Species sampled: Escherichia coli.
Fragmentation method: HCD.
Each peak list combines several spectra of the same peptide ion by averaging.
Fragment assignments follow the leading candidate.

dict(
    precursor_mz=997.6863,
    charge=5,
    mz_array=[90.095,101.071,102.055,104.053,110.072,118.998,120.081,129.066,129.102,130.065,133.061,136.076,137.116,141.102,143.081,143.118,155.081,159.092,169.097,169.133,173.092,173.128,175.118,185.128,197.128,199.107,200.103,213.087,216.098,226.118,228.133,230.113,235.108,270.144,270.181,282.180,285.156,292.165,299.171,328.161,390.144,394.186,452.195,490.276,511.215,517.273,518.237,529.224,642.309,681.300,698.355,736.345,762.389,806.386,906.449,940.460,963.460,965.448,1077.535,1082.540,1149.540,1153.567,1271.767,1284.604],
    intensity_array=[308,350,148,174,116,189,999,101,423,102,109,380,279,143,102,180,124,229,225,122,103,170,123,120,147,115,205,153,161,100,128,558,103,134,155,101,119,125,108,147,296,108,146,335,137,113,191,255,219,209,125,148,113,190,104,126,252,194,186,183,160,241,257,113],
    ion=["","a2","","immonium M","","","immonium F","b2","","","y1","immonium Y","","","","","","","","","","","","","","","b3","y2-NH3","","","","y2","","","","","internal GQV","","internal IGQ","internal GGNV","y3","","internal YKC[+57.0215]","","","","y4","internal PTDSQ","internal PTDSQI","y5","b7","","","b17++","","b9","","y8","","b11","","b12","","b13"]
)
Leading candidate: GAANDLRNQAAAMGGNVIYGISSPSQGMLSSFVPTDSQIIGQVYKC[+57.0215]PN
Assignment confidence: strong
Also possible: none close
PTMs: carbamidomethylation on C46; Theoretical neutral mass: 4983.3954 Da; Intensity explained: 48%; Backbone bonds with an ion: 14 of 47